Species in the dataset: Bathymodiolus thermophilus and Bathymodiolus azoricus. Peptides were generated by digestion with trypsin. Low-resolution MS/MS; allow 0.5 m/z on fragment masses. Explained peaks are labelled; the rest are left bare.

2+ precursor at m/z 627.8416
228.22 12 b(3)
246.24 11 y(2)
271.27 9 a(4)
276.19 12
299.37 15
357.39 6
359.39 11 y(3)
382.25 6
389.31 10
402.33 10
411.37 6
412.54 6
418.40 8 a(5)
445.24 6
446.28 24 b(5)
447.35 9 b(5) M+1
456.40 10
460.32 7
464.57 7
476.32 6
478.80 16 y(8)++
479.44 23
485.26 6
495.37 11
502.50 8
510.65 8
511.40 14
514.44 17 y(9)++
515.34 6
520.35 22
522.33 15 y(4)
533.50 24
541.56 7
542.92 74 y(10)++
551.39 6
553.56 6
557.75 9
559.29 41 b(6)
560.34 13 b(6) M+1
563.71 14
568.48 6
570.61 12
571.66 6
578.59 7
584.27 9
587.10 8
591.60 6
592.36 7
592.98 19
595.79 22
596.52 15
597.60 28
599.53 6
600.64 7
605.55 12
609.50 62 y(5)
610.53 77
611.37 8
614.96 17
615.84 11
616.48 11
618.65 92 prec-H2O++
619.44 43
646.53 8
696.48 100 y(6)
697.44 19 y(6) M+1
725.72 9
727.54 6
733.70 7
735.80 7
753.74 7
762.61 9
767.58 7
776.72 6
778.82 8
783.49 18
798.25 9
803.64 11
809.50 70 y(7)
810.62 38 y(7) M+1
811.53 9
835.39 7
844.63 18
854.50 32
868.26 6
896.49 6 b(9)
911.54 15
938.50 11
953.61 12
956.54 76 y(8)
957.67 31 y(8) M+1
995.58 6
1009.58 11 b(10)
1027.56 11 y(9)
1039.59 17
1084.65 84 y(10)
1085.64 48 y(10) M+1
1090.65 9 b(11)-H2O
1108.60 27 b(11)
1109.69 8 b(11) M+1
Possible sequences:
1) AVGAM(+15.99)LSSYIVK (confidence 99%)
Elemental formula: C56H95N13O17S
Theoretical neutral mass: 1253.6690 Da
Error: -0.2 ppm
Intensity explained: 53%
Bond coverage: 10 of 11
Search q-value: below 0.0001
Order not shown by the fragments: A1-V2